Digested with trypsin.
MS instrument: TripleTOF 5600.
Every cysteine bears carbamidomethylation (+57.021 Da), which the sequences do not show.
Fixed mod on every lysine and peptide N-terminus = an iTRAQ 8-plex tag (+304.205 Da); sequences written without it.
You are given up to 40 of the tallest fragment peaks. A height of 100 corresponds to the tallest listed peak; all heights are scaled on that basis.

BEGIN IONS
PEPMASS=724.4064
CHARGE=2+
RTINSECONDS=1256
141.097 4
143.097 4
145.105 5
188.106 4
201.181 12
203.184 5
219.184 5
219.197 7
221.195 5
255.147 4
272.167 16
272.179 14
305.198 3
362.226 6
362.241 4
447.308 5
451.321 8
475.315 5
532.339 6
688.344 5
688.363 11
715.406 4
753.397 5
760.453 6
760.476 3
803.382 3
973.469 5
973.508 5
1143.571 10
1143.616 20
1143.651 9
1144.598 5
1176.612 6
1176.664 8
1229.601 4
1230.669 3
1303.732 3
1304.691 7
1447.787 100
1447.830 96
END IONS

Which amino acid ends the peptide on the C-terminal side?
R, that is, arginine.

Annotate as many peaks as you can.
y2 +PR 272.167
y6 688.363
y7 +D 803.382
y9 +GL 973.508
b1 +G 362.241
b2 +L 475.315
b3 +G 532.339
b5 +LD 760.453
b9 1176.664
y2-NH3 255.147
p-H2O^2 715.406

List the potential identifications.
#1 GLGLDSSLEPR (99%)

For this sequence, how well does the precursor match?
Calc. m/z 724.4065, error -0.2 ppm.